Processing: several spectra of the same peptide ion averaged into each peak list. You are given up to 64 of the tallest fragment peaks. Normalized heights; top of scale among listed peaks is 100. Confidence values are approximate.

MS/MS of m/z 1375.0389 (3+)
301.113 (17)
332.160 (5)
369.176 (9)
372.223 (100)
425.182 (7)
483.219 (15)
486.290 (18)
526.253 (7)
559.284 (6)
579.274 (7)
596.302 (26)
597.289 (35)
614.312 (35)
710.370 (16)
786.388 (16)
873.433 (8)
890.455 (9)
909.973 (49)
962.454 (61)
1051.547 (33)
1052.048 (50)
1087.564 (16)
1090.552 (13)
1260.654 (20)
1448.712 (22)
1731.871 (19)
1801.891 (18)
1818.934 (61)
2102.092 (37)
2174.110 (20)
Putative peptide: SLIDNALYGTQQVADTLFAPSVPYANLGLKPSQYDPQK
ID confidence: 0.60
Ions assigned: 372.22 (y3); 962.45 (y8); 1818.93 (y16); 1052.05 (y19²⁺+i); 909.97 (y16²⁺); 2102.09 (y19); 614.31 (b6); 597.29 (b6-NH3); 1051.55 (y19²⁺); 596.30 (b6-H2O); 1260.65 (y11); 1801.89 (y16-NH3); 301.11 (internal DNA); 710.37 (b7-NH3); 1090.55 (y9); 890.46 (b8); 873.43 (b8-NH3); 526.25 (b5-NH3); 559.28 (internal PYANL); 332.16 (internal PYA)

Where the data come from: The specimen is from Escherichia coli. The fragments were produced by HCD.